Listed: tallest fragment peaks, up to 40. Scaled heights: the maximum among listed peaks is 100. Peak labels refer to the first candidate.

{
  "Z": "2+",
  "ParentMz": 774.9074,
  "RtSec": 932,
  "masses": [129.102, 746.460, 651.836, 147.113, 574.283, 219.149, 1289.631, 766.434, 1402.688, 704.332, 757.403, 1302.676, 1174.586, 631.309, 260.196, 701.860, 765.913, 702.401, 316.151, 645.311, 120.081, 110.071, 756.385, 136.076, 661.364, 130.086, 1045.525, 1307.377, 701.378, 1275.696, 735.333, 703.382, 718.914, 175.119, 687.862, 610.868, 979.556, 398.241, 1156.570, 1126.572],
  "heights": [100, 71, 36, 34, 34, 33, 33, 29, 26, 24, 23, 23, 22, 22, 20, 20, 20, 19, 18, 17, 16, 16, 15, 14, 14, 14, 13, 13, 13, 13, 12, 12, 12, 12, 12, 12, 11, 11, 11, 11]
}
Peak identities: y1 at 147.113; y2 at 260.196; y8 at 1045.525; y9 at 1174.586; y10 at 1302.676; y10²⁺ at 651.836; y11²⁺ at 701.378; b9 at 1126.572; b10 at 1289.631; b10²⁺ at 645.311; b11 at 1402.688; b11²⁺ at 701.860; y1-H2O at 129.102; y1-NH3 at 130.086; y9-H2O at 1156.570; a2 at 219.149; precursor-H2O²⁺ at 765.913; immonium F at 120.081; immonium Y at 136.076
Candidate: FVKEYRDSTYLK
Reliability: almost certain
PTMs: none
Molecular formula: C72H109N17O21
Precursor error: +1.2 ppm
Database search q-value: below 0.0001
Order taken from the database: Y5-T9

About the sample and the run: The sample was sourced from Akkermansia muciniphila ATCC BAA-835. Conditions of this sample: strain: MucT (ATCC BAA-835); material: cells; medium: basal medium; treatment: vehicle control; time: 12 h. The protease here was trypsin. MS/MS on Orbitrap Exploris 480, fragmentation by HCD.